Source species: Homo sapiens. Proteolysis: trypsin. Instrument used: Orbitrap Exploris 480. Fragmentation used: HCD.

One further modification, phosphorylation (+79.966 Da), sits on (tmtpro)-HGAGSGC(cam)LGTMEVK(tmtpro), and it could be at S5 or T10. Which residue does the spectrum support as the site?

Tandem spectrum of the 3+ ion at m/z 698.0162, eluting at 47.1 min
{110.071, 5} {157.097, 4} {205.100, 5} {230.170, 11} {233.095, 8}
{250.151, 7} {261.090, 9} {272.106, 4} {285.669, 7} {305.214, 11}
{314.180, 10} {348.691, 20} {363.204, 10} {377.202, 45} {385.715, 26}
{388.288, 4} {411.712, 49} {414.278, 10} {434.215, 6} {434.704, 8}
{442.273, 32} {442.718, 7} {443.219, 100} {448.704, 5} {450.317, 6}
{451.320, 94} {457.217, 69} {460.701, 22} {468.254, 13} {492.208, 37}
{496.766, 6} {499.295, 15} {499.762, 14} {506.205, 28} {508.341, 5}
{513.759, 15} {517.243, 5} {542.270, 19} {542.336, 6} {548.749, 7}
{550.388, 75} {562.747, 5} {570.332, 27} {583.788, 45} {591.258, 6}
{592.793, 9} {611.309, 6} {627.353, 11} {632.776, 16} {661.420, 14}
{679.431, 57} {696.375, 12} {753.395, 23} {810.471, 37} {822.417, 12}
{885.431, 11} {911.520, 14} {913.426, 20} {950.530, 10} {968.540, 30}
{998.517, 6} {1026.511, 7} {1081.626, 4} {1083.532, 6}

The assignment to S5 agrees with b7++ at 506.205, y5 at 911.520 and y6 at 968.540, while the assignment to T10 does not. The site of modification is S5; the peptide is (tmtpro)-HGAGS(ph)GC(cam)LGTMEVK(tmtpro).

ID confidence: 0.90
Peak annotations: y1 = 451.320 | y2 = 550.388 | y3 = 679.431 | y4 = 810.471 | y5 = 911.520 | y6 = 968.540 | y7 = 1081.626 | b1 = 442.273 | b2 = 499.295 | b2++ = 250.151 | b3 = 570.332 | b3++ = 285.669 | b4 = 627.353 | b4++ = 314.180 | b7++ = 506.205 | b8++ = 562.747 | b9++ = 591.258 | y3-H2O = 661.420 | y6-H2O = 950.530 | b5-H3PO4 = 696.375 | b5-H3PO4++ = 348.691 | b6-H3PO4 = 753.395 | b6-H3PO4++ = 377.202 | b7-H3PO4 = 913.426 | b7-H3PO4++ = 457.217 | b8-H3PO4 = 1026.511 | b8-H3PO4++ = 513.759 | b9-H3PO4 = 1083.532 | b9-H3PO4++ = 542.270 | b10-H3PO4++ = 592.793 | b10-H2O++ = 632.776 | a1 = 414.278 | a3 = 542.336 | TM-CO internal = 205.100 | TM internal = 233.095 | ME internal = 261.090 | H immonium = 110.071 | tag ion = 305.214